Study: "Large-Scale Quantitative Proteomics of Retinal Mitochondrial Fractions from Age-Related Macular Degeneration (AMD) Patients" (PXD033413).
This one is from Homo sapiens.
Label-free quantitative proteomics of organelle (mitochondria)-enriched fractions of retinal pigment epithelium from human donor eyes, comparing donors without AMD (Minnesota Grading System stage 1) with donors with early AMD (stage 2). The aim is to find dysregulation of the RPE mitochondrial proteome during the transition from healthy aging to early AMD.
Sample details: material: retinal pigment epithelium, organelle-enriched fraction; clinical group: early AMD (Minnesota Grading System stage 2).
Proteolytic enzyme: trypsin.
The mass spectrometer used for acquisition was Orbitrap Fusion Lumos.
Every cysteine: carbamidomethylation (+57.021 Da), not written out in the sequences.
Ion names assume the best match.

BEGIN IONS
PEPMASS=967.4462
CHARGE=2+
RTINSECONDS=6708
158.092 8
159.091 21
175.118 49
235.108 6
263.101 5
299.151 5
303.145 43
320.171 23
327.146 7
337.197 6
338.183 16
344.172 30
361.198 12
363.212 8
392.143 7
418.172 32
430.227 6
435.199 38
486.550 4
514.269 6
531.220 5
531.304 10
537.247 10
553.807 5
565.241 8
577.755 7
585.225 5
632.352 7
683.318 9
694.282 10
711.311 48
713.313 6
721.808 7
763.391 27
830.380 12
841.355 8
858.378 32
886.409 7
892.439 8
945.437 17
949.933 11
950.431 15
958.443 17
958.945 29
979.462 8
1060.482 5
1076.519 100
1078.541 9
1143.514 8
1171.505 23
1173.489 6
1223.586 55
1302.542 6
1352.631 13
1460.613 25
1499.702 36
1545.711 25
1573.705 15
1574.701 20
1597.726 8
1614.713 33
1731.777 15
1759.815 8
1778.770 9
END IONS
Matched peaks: 158.092 is y1-NH3 | 159.091 is Imm-W | 175.118 is y1 | 235.108 is internal DF-CO | 263.101 is internal DF | 303.145 is b2-NH3 | 320.171 is b2 | 344.172 is y2-NH3 | 361.198 is y2 | 392.143 is internal DFE | 418.172 is b3-NH3 | 435.199 is b3 | 531.304 is y4 | 565.241 is b4-NH3 | 632.352 is y5 | 683.318 is a5 | 694.282 is b5-NH3 | 711.311 is b5 | 721.808 is b12-H2O^2+ | 763.391 is y6 | 830.380 is a6 | 841.355 is b6-NH3 | 858.378 is b6 | 892.439 is y7 | 958.443 is precursor-H2O^2+ | 958.945 is precursor-H2O^2+ isotope | 979.462 is y8 | 1076.519 is y9 | 1143.514 is a9 | 1171.505 is b9 | 1223.586 is y10 | 1302.542 is b10 | 1352.631 is y11 | 1460.613 is b12 | 1499.702 is y12 | 1545.711 is a13 | 1573.705 is b13 | 1574.701 is b13 isotope | 1614.713 is y13
Proposed peptide: YRDFEFPSEMTGIWR (confidence 99%)
Elemental formula: C89H124N22O25S; Share of listed intensity explained: 81%; From protein: Chloride intracellular channel protein 6 (CLIC6, Q96NY7); Protein positions: 657-671